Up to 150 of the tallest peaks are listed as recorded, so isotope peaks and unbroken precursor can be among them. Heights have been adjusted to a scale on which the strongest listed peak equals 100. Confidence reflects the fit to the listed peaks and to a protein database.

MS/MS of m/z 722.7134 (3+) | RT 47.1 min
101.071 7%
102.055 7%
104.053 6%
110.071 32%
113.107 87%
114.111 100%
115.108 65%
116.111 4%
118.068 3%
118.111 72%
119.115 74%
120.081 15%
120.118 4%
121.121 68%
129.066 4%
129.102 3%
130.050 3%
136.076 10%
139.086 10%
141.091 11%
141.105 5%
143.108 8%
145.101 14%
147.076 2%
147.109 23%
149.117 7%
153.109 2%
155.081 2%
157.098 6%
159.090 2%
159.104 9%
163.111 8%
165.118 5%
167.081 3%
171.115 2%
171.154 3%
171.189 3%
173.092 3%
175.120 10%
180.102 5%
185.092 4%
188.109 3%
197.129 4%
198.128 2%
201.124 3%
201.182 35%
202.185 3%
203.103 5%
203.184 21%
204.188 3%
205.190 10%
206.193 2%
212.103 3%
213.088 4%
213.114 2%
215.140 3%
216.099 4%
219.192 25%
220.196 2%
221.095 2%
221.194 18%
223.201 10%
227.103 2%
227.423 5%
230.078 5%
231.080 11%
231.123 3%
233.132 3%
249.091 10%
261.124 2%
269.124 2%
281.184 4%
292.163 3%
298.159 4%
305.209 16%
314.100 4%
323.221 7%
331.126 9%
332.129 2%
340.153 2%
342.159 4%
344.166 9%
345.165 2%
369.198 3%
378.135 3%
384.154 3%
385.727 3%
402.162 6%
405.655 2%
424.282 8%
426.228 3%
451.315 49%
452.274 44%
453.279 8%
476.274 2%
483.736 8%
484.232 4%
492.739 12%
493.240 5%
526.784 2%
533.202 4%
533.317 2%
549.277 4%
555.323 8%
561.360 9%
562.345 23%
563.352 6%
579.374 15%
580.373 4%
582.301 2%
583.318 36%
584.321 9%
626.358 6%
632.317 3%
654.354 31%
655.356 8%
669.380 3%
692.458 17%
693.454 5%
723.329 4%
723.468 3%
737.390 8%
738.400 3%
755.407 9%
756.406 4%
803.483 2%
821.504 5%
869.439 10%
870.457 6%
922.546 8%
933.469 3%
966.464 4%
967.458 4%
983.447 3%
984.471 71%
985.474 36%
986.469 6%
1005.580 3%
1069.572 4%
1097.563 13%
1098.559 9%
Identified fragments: 451.32 y1, 579.37 y2, 692.46 y3, 821.50 y4, 922.55 y5, 1069.57 y6, 452.27 b1, 583.32 b2, 654.35 b3, 755.41 b4, 869.44 b5, 984.47 b6, 1097.56 b7, 561.36 y2-H2O, 562.35 y2-NH3, 803.48 y4-H2O, 1005.58 y6-CH4SO, 526.78 y6-NH3^2+, 737.39 b4-H2O, 966.46 b6-H2O, 424.28 a1, 555.32 a2, 626.36 a3, 155.08 internal-AT-H2O, 173.09 internal-AT, 216.10 internal-TN, 221.10 internal-M[Oxidation]T-CO, 231.08 internal-M[Oxidation]T-H2O, 233.13 internal-LM[Oxidation]-CO, 249.09 internal-M[Oxidation]T, 261.12 internal-LM[Oxidation], 331.13 internal-TND, 402.16 internal-ATND, 101.07 Imm-Q, 102.06 Imm-E, 104.05 Imm-M, 305.21 whole tag, 113.11 tag reporter, 114.11 tag reporter, 115.11 tag reporter, 116.11 tag reporter, 118.11 tag reporter, 119.12 tag reporter, 120.12 tag reporter, 121.12 tag reporter, 332.13 internal-TND isotope, 453.28 b1 isotope, 563.35 y2-NH3 isotope, 580.37 y2 isotope, 584.32 b2 isotope, 655.36 b3 isotope, 738.40 b4-H2O isotope, 756.41 b4 isotope, 985.47 b6 isotope, 986.47 b6 2nd isotope, 1098.56 b7 isotope
Interpretation: [iTRAQ8plex]-FMATNDLM[Oxidation]TELQK[iTRAQ8plex] [secure, 99%]
Backbone bonds with an ion: 12 of 12 | Observed mass: 2165.118 Da | Residues whose order the peaks leave open: none

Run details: The specimen is from Capra hircus. The sample: strain: Anhui white goat; material: ovary; itraq mix: prepubertal and pubertal ovaries. enzyme=trypsin. Acquired on Q Exactive HF.